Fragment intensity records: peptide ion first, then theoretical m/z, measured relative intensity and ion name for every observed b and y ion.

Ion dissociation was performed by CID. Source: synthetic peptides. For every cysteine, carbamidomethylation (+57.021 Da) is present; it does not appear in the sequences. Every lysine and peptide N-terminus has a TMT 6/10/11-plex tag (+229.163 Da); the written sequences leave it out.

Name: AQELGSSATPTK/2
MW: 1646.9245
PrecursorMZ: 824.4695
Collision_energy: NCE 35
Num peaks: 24
301.207 100 b1
376.276 260 y1
429.266 120 b2
460.766 20 y7^2+
477.323 40 y2
558.308 480 b3
574.376 999 y3
671.393 310 b4
674.370 30 y11^2+
675.424 270 y4
728.414 190 b5
746.461 250 y5
815.446 629 b6
833.493 140 y6
902.478 150 b7
920.525 160 y7
973.515 210 b8
977.547 450 y8
1074.563 609 b9
1090.631 240 y9
1171.616 10 b10
1219.673 120 y10
1272.663 70 b11
1347.732 80 y11

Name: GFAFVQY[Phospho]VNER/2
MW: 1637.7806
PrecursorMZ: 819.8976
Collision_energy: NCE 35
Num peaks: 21
287.192 180 b1
304.162 60 y2
418.204 120 y3
434.260 480 b2
505.297 659 b3
517.273 130 y4
567.753 20 y8^2+
652.366 999 b4
676.805 10 y10^2+
751.434 809 b5
760.303 290 y5
879.493 639 b6
888.361 140 y6
987.430 659 y7
1122.522 330 b7
1134.498 679 y8
1205.535 490 y9
1221.591 350 b8
1335.634 210 b9
1352.604 200 y10
1464.676 420 b10

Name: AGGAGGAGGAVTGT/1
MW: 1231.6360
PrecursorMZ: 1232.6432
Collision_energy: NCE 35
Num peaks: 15
358.229 70 b2
415.250 60 b3
486.287 260 b4
543.309 360 b5
600.330 599 b6
671.367 999 b7
728.389 849 b8
747.363 40 y10
785.410 20 b9
856.447 10 b10
875.422 20 y12
932.443 180 y13
955.516 809 b11
1056.564 909 b12
1113.585 400 b13

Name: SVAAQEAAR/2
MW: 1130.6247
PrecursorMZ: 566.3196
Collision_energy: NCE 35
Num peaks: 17
175.119 240 y1
246.156 40 y2
287.651 30 y5^2+
317.193 629 y3
323.169 20 y6^2+
358.688 30 y7^2+
408.222 300 y8^2+
416.271 240 b2
446.236 60 y4
487.308 529 b3
574.294 40 y5
645.331 220 y6
686.403 360 b5
716.369 410 y7
815.437 999 y8
886.483 380 b7
957.520 430 b8

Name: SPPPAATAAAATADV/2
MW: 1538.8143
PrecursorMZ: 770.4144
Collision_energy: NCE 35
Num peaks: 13
317.202 231 b1
405.198 154 y4
476.235 231 y5
547.272 77 y6
618.309 999 y7
679.398 77 b5
689.346 77 y8
750.435 154 b6
922.520 154 b8
993.557 231 b9
1064.594 307 b10
1135.631 231 b11
1223.627 307 y14

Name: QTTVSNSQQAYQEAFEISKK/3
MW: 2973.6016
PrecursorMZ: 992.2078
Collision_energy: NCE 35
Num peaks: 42
358.229 94 b1
376.276 187 y1
410.786 62 y3^2+
459.276 94 b2
467.328 125 y4^2+
531.850 94 y5^2+
560.324 156 b3
605.384 156 y6^2+
640.903 281 y7^2+
659.393 343 b4
705.424 156 y8^2+
733.534 187 y2
746.425 156 b5
769.453 94 y9^2+
820.566 531 y3
850.985 219 y10^2+
860.468 156 b6
886.503 156 y11^2+
933.650 281 y4
947.500 156 b7
950.533 187 y12^2+
1014.562 31 y13^2+
1058.078 94 y14^2+
1062.692 219 y5
1075.558 125 b8
1115.099 62 y15^2+
1158.615 406 y16^2+
1203.617 187 b9
1208.150 187 y17^2+
1209.761 312 y6
1258.673 187 y18^2+
1274.654 187 b10
1280.798 219 y7
1300.174 312 b19^2+
1309.197 281 y19^2+
1409.840 999 y8
1437.717 187 b11
1537.899 94 y9
1565.776 62 b12
1694.818 62 b13
1700.962 62 y10
1772.000 31 y11

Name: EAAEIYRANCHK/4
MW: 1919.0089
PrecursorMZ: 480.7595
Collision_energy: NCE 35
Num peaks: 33
225.127 10 y3^3+
257.171 200 y2^2+
286.820 20 y5^3+
337.186 60 y3^2+
338.854 20 y6^3+
359.213 130 b1
376.276 999 y1
393.208 170 y7^3+
394.208 60 y4^2+
430.250 260 b2
430.903 789 y8^3+
473.917 200 y9^3+
497.596 50 y10^3+
501.287 390 b3
507.777 150 y6^2+
513.335 270 y2
515.587 360 b11^3+
521.275 679 y11^3+
531.793 140 b7^2+
567.311 80 b8^2+
589.309 959 y7^2+
624.333 410 b9^2+
630.330 679 b4
645.851 400 y8^2+
673.365 50 y3
704.348 909 b10^2+
710.372 140 y9^2+
743.414 60 b5
745.890 30 y10^2+
772.878 50 b11^2+
781.409 80 y11^2+
787.408 20 y4
906.477 10 b6

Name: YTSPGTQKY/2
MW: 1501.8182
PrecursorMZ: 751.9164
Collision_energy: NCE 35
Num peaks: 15
393.234 320 b1
461.763 20 y6^2+
494.281 310 b2
539.339 150 y2
581.313 500 b3
661.379 500 b8^2+
667.398 110 y3
735.387 50 b5
768.445 70 y4
825.467 90 y5
836.435 470 b6
922.520 999 y6
964.494 110 b7
1009.552 390 y7
1110.599 509 y8

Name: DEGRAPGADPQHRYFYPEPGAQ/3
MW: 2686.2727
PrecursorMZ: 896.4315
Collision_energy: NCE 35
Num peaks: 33
344.185 30 b4^2+
345.197 50 b1
372.188 80 y4
379.703 20 b5^2+
456.740 10 b7^2+
474.240 30 b2
492.259 20 b8^2+
501.230 20 y5
531.261 10 b3
549.773 999 b9^2+
598.283 30 y6
662.328 10 b11^2+
682.823 20 y11^2+
687.362 20 b4
730.858 20 b12^2+
758.399 20 b5
761.346 30 y7
795.378 30 y13^2+
808.908 10 b13^2+
855.452 10 b6
963.974 60 b15^2+
965.448 10 y17^2+
1045.506 120 b16^2+
1094.032 20 b17^2+
1098.538 220 b9
1107.527 40 y20^2+
1158.553 310 b18^2+
1172.049 50 y21^2+
1227.579 10 y10
1235.590 20 b20^2+
1271.109 70 b21^2+
1364.638 10 y11
1589.750 390 y13

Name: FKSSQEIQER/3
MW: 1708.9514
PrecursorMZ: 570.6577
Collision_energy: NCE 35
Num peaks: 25
175.119 147 y1
304.162 42 y2
337.677 11 y5^2+
367.752 84 b2^2+
377.239 63 b1
401.706 21 y6^2+
411.268 84 b3^2+
432.220 42 y3
454.784 137 b4^2+
488.738 21 y8^2+
518.813 305 b5^2+
545.304 389 y4
583.335 946 b6^2+
639.877 463 b7^2+
667.367 221 y9^2+
674.347 84 y5
703.906 694 b8^2+
734.497 21 b2
768.427 999 b9^2+
802.405 63 y6
889.437 53 y7
908.561 11 b4
976.469 63 y8
1165.662 11 b6
1278.746 21 b7

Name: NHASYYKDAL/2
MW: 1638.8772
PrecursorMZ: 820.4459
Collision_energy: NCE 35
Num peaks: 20
344.213 60 b1
481.272 90 b2
483.238 10 b6^2+
501.279 10 y6^2+
544.795 30 y7^2+
552.309 100 b3
580.313 30 y8^2+
639.341 50 b4
648.843 90 y9^2+
661.867 140 b7^2+
675.424 50 y4
719.380 999 b8^2+
754.899 350 b9^2+
802.405 739 b5
838.487 70 y5
965.468 40 b6
1001.551 30 y6
1088.583 170 y7
1159.620 100 y8
1296.679 80 y9